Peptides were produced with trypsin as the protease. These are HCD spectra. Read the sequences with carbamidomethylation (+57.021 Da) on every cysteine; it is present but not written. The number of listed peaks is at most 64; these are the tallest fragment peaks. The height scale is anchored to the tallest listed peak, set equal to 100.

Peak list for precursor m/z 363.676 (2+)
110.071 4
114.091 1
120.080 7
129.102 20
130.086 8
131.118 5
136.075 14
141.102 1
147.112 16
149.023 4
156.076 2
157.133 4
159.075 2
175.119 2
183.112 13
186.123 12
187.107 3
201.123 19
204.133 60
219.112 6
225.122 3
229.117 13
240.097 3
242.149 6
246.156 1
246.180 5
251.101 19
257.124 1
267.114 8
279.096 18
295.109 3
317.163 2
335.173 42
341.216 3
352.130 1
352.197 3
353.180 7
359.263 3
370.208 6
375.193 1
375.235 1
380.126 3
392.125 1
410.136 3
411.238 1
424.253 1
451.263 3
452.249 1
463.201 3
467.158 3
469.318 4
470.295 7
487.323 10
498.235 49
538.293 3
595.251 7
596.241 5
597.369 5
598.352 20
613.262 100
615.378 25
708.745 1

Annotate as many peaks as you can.
129.10 = y1-H2O | 130.09 = y1-NH3 | 136.08 = imm(Y) | 147.11 = y1 | 186.12 = y2-H2O | 187.11 = y2-NH3 | 201.12 = a2 | 204.13 = y2 | 229.12 = b2 | 251.10 = internal DY-CO | 267.11 = internal YM-CO | 279.10 = internal DY | 295.11 = internal YM | 317.16 = y3-H2O | 335.17 = y3 | 352.13 = internal YMG | 410.14 = internal DYM | 467.16 = internal DYMG | 498.24 = y4 | 595.25 = y5-H2O | 596.24 = y5-NH3 | 613.26 = y5

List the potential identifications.
IDYMGK - 99%

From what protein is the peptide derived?
Glycogenin-2 (GYG2, O15488), residues 481 to 486.

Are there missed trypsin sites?
Count: 0.

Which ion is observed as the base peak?
m/z 613.262 represents y5, namely the last 5 residues (DYMGK), charge 1+.